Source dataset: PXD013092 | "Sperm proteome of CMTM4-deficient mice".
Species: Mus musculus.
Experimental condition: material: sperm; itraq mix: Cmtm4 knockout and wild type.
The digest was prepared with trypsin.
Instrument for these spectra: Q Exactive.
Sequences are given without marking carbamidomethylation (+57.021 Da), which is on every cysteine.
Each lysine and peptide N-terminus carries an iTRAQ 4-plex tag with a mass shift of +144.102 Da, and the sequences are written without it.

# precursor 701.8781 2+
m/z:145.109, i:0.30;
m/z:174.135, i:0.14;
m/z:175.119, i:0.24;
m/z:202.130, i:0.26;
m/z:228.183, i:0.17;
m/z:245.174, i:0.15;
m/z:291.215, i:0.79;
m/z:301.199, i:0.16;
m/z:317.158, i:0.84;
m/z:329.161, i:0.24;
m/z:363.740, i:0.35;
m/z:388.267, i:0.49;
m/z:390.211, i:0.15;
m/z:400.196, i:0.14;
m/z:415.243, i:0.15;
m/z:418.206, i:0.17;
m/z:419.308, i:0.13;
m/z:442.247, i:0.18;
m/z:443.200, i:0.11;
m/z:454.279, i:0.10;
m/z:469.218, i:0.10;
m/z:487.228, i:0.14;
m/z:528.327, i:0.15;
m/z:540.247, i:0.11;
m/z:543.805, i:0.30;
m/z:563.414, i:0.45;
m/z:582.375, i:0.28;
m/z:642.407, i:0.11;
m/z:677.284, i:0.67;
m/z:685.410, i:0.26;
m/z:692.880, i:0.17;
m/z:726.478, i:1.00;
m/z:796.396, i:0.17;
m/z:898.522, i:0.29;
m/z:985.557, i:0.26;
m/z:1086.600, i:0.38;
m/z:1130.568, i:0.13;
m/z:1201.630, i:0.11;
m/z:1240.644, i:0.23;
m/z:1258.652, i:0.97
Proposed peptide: GDTSGDYKK
ID confidence: 99%
Modified residues: only the fixed ones; Chemical formula: C52[13C]9H99N14[15N]3O20; Intensity explained: 57%; Bond coverage: 7 of 8; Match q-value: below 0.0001; Source protein: Annexin A5 (Anxa5, P48036); Residues: 300-308; Species: Mus musculus; Measured neutral mass: 1401.742 Da; Order not fixed by the main ion series: G5-D6
Annotation: {"whole tag": 145.109, "a1": 174.135, "b1": 202.130, "y1": 291.215, "b2": 317.158, "a3": 390.211, "b3-H2O": 400.196, "b3": 418.206, "b4-H2O": 487.228, "y7 2+": 543.805, "y2": 563.414, "b6": 677.284, "precursor-H2O 2+": 692.880, "y3": 726.478, "y5": 898.522, "y6": 985.557, "y7": 1086.600, "y8": 1201.630}